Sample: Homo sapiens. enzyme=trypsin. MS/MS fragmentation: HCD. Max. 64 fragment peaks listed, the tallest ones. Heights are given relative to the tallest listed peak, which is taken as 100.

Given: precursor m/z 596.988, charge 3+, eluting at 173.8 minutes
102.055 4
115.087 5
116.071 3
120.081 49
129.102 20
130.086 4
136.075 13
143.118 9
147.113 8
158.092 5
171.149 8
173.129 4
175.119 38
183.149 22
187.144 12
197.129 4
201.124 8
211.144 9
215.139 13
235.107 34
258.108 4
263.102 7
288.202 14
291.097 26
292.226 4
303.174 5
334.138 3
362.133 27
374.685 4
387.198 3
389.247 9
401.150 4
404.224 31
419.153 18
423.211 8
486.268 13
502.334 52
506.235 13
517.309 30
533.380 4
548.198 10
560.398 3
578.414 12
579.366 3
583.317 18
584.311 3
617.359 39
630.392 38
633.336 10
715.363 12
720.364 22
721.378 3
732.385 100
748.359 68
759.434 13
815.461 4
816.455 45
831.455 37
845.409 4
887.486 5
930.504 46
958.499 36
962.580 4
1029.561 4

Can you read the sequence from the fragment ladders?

The precursor at m/z 596.988 with charge 3+ has a neutral mass of 1787.942 Da.

y series | from C-terminus | start H2O + H+ (19.018):
y1 175.119: +156.101 = R
y2 288.202: +113.083 = L/I
y3 389.247: +101.045 = T
y4 502.334: +113.087 = L/I
y5 617.359: +115.025 = D
y6 732.385: +115.026 = a mass that would fit D
y7 831.455: +99.070 = V
Whole peptide (MH+) minus the last y ion: 957.49 = a stretch of undetermined residues

b ladder, read from the N-terminal end, beginning with a proton (1.007):
b2 263.102: +262.095 = a gap that could be D + F, or M + M
b4 506.235: +243.133 = a gap that could be D + K, or R + S
b6 748.359: +242.124 = a gap that could be E + L/I, or K + N
b7 845.409: +97.050 = P
b8 958.499: +113.090 = L/I

Reading, N- to C-terminus: [gap 262.095][gap 243.133][gap 242.124]PLV[gap 115.026]DLTLR (unresolved stretches are given as masses). Mass does not tell L from I, so L stands for either.

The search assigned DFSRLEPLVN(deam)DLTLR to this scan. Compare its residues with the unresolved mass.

262.095 Da is DF, whose residues add up to 262.095.
243.133 Da is SR, whose residues add up to 243.133.
242.124 Da is LE, whose residues add up to 242.127.
115.026 Da is N(deam), whose residues add up to 115.027.
Peptide mass: 1787.942 Da (calculated).

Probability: 99%
Peak assignments: E immonium 102.06 | F immonium 120.08 | y1-NH3 158.09 | y1 175.12 | PL-CO internal 183.15 | LT-CO internal 187.14 | LT-H2O internal 197.13 | PL internal 211.14 | LT internal 215.14 | a2 235.11 | b2 263.10 | y2 288.20 | b6^2+ 374.69 | y3 389.25 | b7^2+ 423.21 | SRLE internal 486.27 | y4 502.33 | b4 506.24 | y5 617.36 | y6-NH3 715.36 | a6 720.36 | y6 732.39 | b6 748.36 | y7 831.46 | b7 845.41 | a8 930.50 | b8 958.50